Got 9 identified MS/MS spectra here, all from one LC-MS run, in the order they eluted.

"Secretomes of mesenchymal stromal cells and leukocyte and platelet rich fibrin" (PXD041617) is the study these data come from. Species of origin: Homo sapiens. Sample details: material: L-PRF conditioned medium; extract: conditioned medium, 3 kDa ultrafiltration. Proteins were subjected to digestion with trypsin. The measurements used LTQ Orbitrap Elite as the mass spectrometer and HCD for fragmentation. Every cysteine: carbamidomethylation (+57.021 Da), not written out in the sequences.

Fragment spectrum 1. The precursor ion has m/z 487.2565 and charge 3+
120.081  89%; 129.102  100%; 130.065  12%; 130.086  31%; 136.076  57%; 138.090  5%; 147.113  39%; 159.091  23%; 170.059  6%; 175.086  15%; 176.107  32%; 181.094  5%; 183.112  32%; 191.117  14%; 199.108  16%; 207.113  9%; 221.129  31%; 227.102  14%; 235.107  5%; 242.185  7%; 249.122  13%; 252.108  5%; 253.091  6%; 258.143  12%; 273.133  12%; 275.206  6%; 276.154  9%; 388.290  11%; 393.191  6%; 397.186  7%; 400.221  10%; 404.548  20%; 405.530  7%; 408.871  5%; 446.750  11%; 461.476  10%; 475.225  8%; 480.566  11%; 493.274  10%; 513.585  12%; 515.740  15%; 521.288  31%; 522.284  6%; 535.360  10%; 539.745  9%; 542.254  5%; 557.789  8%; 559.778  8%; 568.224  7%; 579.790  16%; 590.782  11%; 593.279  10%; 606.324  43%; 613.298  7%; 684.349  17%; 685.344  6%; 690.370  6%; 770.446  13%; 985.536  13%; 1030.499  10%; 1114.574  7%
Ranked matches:
1) FTPETNPRAGLEK: 0.99
Peak annotations: y1 147.113, y2 276.154, y7 770.446, y9 985.536, y9²⁺ 493.274, y10 1114.574, y10²⁺ 557.789, y11²⁺ 606.324, y11³⁺ 404.548, b2 249.122, b4 475.225, y1-H2O 129.102, y1-NH3 130.086, y2-H2O 258.143, a2 221.129, F immonium 120.081

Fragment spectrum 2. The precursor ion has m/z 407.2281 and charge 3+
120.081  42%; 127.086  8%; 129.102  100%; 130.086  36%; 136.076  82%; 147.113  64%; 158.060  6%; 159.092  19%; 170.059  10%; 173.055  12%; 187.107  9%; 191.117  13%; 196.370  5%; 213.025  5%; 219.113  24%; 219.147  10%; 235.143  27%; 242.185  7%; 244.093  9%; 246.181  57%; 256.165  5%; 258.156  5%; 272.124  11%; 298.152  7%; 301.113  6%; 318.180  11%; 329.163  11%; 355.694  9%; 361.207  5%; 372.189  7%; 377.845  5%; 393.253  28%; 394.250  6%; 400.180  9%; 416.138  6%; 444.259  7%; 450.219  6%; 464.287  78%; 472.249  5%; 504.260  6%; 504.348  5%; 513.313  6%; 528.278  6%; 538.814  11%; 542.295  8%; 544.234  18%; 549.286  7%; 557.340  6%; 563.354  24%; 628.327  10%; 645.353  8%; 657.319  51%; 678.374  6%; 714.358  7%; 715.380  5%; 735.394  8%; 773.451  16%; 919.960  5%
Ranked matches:
1) LKDGAGDVAFVK: 0.99
Peak annotations: y1 147.113, y2 246.181, y3 393.253, y4 464.287, y5 563.354, y6 678.374, y7 735.394, b2 242.185, b6 542.295, b7 657.319, b7²⁺ 329.163, y1-H2O 129.102, y1-NH3 130.086, b11-H2O²⁺ 528.278, int(DG) 173.055, int(AF-CO) 191.117, int(AF) 219.113, int(DGA) 244.093, int(GDV) 272.124, int(DGAG) 301.113, int(VAF) 318.180, int(KDGA) 372.189, F immonium 120.081

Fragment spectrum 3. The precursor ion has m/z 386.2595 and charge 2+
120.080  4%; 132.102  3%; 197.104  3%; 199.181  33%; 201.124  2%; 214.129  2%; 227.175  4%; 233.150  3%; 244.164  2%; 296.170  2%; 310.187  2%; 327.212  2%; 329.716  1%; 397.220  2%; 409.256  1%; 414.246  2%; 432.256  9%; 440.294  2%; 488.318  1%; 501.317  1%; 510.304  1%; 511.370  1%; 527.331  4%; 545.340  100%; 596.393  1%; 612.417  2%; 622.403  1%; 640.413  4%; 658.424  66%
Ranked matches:
1) LLGRVTI: 0.99
Peak annotations: y1 132.102, y2 233.150, y4 488.318, y5 545.340, y6 658.424, y6²⁺ 329.716, b2 227.175, b4 440.294, b6 640.413, y5-H2O 527.331, b6-H2O 622.403, a2 199.181, a6 612.417, int(VT) 201.124, int(GR) 214.129, int(LGR) 327.212, int(GRVT) 414.246

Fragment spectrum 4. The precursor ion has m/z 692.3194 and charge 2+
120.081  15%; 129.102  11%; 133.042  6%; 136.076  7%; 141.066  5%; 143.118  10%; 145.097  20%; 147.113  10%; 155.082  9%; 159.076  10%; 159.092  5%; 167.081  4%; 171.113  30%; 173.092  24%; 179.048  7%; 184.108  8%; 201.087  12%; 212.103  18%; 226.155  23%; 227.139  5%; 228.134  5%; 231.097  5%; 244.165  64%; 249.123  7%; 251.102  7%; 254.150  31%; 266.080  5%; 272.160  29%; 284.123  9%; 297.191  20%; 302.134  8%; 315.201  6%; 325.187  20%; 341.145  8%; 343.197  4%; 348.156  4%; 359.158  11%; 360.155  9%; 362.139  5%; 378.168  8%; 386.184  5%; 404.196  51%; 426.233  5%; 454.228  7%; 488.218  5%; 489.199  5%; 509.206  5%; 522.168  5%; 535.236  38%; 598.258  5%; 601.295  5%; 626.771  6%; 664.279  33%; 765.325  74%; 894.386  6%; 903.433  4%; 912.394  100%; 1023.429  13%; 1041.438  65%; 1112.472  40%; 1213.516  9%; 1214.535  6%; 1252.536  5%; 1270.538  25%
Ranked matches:
1) LGTAEFTEMCPK: 0.99
Peak annotations: y1 147.113, y2 244.165, y3 404.196, y4 535.236, y5 664.279, y6 765.325, y7 912.394, y8 1041.438, y9 1112.472, y10 1213.516, y11 1270.538, b2 171.113, b3 272.160, b4 343.197, y1-H2O 129.102, y2-H2O 226.155, y2-NH3 227.139, y3-H2O 386.184, y7-H2O 894.386, y8-H2O 1023.429, y10-H2O²⁺ 598.258, y11-H2O 1252.536, y11-H2O²⁺ 626.771, b3-H2O 254.150, b4-H2O 325.187, b5-H2O 454.228, b6-H2O 601.295, a2 143.118, a4 315.201, int(GT-H2O) 141.066, int(TA-CO) 145.097, int(TA-H2O) 155.082, int(GT) 159.076, int(TA) 173.092, int(AE) 201.087, int(TE) 231.097, int(FT) 249.123, int(TAE-H2O) 284.123, int(TAE) 302.134, int(AEF) 348.156, int(GTAE) 359.158, int(EFT-H2O) 360.155, int(TEM) 362.139, int(EFT) 378.168, int(FTEM) 509.206, int(TEMC) 522.168, F immonium 120.081, C(cam) immonium 133.042

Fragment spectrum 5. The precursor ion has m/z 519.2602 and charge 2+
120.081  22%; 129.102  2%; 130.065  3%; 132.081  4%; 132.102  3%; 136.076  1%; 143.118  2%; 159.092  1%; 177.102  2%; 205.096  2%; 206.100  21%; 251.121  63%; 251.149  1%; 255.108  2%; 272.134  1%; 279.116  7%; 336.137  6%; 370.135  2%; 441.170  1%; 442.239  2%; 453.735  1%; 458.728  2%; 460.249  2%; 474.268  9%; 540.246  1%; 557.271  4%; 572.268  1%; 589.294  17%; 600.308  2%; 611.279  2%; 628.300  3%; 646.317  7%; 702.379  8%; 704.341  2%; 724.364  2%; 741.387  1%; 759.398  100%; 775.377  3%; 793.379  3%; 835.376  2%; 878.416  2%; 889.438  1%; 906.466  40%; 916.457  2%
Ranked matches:
1) MFGIDRDAI: 0.99
Peak annotations: y1 132.102, y4 474.268, y5 589.294, y6 702.379, y7 759.398, y8 906.466, y8²⁺ 453.735, b2 279.116, b3 336.137, b7 835.376, y5-NH3 572.268, y7-H2O 741.387, y8-NH3 889.438, a2 251.121, int(FG-CO) 177.102, int(FG) 205.096, int(DR) 272.134, int(GIDR) 442.239, F immonium 120.081

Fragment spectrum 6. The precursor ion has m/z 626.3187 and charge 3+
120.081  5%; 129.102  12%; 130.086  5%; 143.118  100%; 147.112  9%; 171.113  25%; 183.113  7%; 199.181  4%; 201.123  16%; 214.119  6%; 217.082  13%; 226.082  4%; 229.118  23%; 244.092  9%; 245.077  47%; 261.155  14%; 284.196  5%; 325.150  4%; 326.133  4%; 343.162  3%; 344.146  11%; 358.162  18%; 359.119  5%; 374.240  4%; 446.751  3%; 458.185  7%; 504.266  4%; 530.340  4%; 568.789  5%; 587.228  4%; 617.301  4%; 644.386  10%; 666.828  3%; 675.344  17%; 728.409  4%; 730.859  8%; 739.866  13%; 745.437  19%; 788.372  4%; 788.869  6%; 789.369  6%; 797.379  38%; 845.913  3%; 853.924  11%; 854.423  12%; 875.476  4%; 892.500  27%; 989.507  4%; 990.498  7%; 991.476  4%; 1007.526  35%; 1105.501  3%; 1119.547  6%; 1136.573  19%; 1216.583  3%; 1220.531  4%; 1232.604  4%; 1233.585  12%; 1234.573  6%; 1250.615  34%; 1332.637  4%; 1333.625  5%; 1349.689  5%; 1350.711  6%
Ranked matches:
1) GLIDEVNQ(+0.98)DFTNRINK: 0.99
Peak annotations: y1 147.112, y2 261.155, y3 374.240, y4 530.340, y5 644.386, y6 745.437, y7 892.500, y7²⁺ 446.751, y8 1007.526, y8²⁺ 504.266, y9 1136.573, y9²⁺ 568.789, y10 1250.615, y11 1349.689, y11²⁺ 675.344, y12²⁺ 739.866, y13²⁺ 797.379, y14²⁺ 853.924, b2 171.113, b3 284.196, y1-H2O 129.102, y1-NH3 130.086, y6-NH3 728.409, y7-NH3 875.476, y8-H2O 989.507, y8-NH3 990.498, y9-NH3 1119.547, y10-H2O 1232.604, y10-NH3²⁺ 617.301, y11-NH3 1332.637, y11-NH3²⁺ 666.828, y12-H2O²⁺ 730.859, y13-H2O²⁺ 788.372, y13-NH3²⁺ 788.869, a2 143.118, int(ID-CO) 201.123, int(VN) 214.119, int(DE-CO) 217.082, int(ID) 229.118, int(NQ(+0.98)) 244.092, int(DE) 245.077, int(EVN-H2O) 325.150, int(DEV-H2O) 326.133, int(EVN) 343.162, int(DEV) 344.146, int(IDE) 358.162, int(NQ(+0.98)D) 359.119, int(DEVN) 458.185, F immonium 120.081, y13-NH3²⁺ 13C 789.369, y14²⁺ 13C 854.423

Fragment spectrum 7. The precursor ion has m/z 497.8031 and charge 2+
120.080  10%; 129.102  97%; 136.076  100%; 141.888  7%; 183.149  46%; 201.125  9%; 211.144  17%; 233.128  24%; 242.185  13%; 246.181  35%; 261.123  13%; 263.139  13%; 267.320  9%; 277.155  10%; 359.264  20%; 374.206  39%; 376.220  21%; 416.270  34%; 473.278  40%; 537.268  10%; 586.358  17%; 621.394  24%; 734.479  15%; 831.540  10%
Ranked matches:
1) YPLYVLKV: 0.99
Peak annotations: y2 246.181, y3 359.264, y5 621.394, y6 734.479, y7 831.540, y7²⁺ 416.270, b2 261.123, b3 374.206, b4 537.268, a2 233.128, int(PL-CO) 183.149, int(PL) 211.144, int(LK) 242.185, int(YV) 263.139, int(LY) 277.155, int(LYV) 376.220, int(PLYV) 473.278, int(PLYVL) 586.358, Y immonium 136.076

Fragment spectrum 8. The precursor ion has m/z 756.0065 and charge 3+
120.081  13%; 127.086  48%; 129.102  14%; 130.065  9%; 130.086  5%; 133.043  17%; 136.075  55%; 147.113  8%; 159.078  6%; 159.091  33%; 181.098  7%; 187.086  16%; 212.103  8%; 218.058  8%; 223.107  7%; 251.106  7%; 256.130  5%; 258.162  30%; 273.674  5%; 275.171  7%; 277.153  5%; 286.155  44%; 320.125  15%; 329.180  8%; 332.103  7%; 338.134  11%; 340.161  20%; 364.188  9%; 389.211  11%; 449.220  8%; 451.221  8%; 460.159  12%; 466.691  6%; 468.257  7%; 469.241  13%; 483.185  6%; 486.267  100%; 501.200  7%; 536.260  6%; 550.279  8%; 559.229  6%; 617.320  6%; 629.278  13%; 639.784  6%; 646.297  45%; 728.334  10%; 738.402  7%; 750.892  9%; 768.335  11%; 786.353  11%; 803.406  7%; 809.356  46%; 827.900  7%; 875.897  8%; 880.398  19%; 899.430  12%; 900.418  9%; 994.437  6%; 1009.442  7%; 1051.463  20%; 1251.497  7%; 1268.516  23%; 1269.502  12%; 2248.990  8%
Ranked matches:
1) VWYSSYLVGCGNAYCPNQK: 0.99
Peak annotations: y1 147.113, y2 275.171, y3 389.211, y4 486.267, y5 646.297, y6 809.356, y7 880.398, y8 994.437, y9 1051.463, y11 1268.516, b2 286.155, b3 449.220, b6 786.353, b7 899.430, y1-H2O 129.102, y1-NH3 130.086, y4-H2O 468.257, y4-NH3 469.241, y5-NH3 629.278, y11-NH3 1251.497, b6-H2O 768.335, a2 258.162, int(PN) 212.103, int(GC) 218.058, int(YL) 277.153, int(YSS-H2O) 320.125, int(CGN) 332.103, int(YSS) 338.134, int(PNQ) 340.161, int(SYL) 364.188, int(SSYL) 451.221, int(YSSY) 501.200, C(cam) immonium 133.043, Y immonium 136.075, W immonium 159.091

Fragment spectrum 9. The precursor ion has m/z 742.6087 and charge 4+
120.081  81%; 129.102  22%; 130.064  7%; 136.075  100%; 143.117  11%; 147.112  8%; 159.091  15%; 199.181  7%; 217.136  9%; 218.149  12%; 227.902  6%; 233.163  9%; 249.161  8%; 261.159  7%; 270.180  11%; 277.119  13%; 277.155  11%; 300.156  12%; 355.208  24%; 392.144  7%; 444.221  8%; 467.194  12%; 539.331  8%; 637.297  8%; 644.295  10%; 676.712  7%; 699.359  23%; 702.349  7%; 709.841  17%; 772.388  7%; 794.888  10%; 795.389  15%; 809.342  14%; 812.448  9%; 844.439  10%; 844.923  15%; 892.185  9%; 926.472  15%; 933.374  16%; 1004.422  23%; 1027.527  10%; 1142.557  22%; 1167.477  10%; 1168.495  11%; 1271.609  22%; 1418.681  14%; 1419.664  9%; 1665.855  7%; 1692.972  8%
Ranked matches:
1) MALQEACEAYLVGLFEDTNLCAIHAK: 0.99
Peak annotations: y1 147.112, y2 218.149, y3 355.208, y5 539.331, y6 699.359, y7 812.448, y8 926.472, y9 1027.527, y10 1142.557, y11 1271.609, y12 1418.681, y12²⁺ 709.841, y14²⁺ 794.888, y15²⁺ 844.439, b4 444.221, b6 644.295, b8 933.374, b9 1004.422, b10 1167.477, y1-H2O 129.102, int(LF-CO) 233.163, int(LF) 261.159, int(LVG) 270.180, int(FE) 277.119, int(YL) 277.155, int(FED) 392.144, F immonium 120.081, Y immonium 136.075, y14²⁺ 13C 795.389